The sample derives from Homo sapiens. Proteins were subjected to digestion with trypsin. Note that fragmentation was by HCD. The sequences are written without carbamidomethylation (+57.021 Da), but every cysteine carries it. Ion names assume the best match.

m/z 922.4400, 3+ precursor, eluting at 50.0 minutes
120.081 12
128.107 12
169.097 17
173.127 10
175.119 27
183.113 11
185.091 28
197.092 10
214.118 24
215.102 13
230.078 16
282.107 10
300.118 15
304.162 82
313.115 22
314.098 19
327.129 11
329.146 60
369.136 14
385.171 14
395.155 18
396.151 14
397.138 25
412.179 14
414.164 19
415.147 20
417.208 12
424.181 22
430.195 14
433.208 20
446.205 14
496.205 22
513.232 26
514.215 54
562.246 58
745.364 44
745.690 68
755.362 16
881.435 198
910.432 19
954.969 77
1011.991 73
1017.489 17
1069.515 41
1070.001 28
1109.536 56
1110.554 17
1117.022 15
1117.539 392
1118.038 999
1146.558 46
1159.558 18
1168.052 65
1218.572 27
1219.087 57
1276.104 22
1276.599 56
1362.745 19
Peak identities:
y1 175.119
y2 304.162
y3 433.208
y4 562.246
y8 1017.489
y9 1146.558
y14++ 881.435
y15++ 954.969
y16++ 1011.991
y18++ 1117.539
y19++ 1168.052
y20++ 1218.572
y21++ 1276.104
b2 214.118
b3 329.146
b4 430.195
y19-NH3++ 1159.558
b2-NH3 197.092
b4-H2O 412.179
b5-H2O 513.232
b5-NH3 514.215
int ND 230.078
imm F 120.081
y18++ 13C 1118.038
y21++ 13C 1276.599
Best hit: VNDTTPNNFPLLYEEALRDEEER picked at isotope +1
Certainty: 0.45
Other contenders: VNDTTPN[+0.9840]NFPLLYEEALRDEEER, probability 0.40; another sequence or form, probability 0.15
Protein's organism: Homo sapiens; Measured neutral mass: 2764.298 Da (M+1 peak)